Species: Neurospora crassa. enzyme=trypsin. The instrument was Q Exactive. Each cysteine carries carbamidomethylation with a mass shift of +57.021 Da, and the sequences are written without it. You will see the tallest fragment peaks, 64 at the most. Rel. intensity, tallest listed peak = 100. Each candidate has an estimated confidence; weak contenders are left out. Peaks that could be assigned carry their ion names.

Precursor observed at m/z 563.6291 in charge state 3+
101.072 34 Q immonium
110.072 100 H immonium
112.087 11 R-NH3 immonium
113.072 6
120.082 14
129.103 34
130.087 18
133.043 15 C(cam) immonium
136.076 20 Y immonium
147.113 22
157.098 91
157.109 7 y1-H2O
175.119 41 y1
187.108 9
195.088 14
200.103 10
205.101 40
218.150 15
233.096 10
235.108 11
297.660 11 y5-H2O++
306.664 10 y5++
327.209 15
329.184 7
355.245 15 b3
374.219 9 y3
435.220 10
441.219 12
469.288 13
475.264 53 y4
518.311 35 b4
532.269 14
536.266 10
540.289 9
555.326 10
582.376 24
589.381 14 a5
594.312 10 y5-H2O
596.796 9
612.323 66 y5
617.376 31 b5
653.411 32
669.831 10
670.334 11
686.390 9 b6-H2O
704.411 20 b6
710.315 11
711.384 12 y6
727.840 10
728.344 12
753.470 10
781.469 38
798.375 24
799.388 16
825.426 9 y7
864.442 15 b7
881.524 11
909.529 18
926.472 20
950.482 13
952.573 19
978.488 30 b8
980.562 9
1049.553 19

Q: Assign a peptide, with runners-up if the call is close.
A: RVVYVSCNVHTQAR (99%)